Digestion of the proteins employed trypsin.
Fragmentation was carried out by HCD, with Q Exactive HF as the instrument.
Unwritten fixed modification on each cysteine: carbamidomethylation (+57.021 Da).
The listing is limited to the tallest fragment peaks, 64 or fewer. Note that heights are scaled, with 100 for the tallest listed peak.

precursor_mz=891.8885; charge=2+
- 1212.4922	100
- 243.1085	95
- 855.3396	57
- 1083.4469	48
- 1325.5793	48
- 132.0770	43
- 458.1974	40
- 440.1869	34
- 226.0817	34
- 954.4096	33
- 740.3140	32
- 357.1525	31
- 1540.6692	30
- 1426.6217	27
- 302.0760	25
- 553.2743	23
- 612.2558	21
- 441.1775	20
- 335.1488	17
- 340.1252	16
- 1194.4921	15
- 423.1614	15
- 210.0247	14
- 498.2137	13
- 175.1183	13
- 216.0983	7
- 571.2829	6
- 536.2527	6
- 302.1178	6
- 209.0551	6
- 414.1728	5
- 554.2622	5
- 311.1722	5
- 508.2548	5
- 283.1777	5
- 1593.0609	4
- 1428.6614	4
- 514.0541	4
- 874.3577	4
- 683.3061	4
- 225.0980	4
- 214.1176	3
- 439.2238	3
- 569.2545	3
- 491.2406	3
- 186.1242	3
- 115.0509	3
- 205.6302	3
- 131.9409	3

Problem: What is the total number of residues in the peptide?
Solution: Its length is 14 residues.

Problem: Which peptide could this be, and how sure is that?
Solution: NQNTIEEVDQNYCR (very high, 99%)

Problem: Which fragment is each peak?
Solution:
175.1183 y1
216.0983 int(NT)
225.0980 b2-H2O
226.0817 b2-NH3
243.1085 b2
335.1488 y2
340.1252 b3-NH3
357.1525 b3
440.1869 b4-H2O
458.1974 b4
498.2137 y3
553.2743 b5-H2O
554.2622 b5-NH3
571.2829 b5
612.2558 y4
740.3140 y5
855.3396 y6
954.4096 y7
1083.4469 y8
1194.4921 y9-H2O
1212.4922 y9
1325.5793 y10
1426.6217 y11
1540.6692 y12

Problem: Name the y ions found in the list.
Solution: y1, y2, y3, y4, y5, y6, y7, y8, y9, y10, y11 and y12.